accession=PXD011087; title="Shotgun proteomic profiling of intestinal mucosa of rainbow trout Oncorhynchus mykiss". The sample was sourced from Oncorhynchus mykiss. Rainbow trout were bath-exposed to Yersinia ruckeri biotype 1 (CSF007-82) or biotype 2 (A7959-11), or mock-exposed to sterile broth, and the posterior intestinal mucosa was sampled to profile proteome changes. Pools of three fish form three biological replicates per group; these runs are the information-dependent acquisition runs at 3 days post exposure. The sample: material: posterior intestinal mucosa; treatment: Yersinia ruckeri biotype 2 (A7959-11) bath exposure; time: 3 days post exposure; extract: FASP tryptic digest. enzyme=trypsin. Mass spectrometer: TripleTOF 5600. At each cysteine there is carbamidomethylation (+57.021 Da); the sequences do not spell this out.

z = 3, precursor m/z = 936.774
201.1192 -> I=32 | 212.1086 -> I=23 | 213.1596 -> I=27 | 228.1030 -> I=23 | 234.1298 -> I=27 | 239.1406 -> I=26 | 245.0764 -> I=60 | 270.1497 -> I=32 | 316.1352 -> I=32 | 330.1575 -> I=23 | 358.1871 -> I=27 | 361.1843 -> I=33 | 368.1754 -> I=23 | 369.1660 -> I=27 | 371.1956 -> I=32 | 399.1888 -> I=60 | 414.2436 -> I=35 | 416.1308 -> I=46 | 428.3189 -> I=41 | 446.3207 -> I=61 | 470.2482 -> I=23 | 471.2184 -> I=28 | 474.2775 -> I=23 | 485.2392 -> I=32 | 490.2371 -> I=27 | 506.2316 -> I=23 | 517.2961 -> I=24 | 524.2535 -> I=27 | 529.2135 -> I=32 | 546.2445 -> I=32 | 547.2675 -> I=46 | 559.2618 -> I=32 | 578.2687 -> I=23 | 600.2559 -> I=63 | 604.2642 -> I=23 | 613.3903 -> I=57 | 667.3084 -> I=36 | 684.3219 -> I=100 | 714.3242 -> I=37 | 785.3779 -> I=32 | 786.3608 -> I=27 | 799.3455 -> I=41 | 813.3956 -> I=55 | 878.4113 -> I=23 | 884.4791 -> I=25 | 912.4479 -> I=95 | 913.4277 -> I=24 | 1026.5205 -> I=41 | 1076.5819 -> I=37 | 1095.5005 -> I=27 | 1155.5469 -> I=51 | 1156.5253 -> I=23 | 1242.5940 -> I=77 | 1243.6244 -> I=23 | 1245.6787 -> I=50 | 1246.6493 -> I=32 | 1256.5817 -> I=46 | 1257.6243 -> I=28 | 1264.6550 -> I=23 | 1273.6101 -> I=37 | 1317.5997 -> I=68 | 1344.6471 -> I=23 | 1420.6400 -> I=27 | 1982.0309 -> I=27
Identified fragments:
y3: 361.1843
b5-NH3: 529.2135
b5: 546.2445
y4: 547.2675
y9++: 578.2687
y5-NH3: 667.3084
y5: 684.3219
y6: 799.3455
b8: 813.3956
b9: 912.4479
b10: 1026.5205
b11-H2O: 1095.5005
y9: 1155.5469
b12: 1242.5940
y10: 1256.5817
b23++: 1317.5997
Call: (-17.03)-QAEPHGPLVNSEFYTGWLDHWGER (fairly high, 90%)
Molecular formula: C129H174N34O38 | Monoisotopic mass: 2807.2728 Da | Bonds covered: 12 of 23 | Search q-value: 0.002 | Neutral mass: 2807.300 Da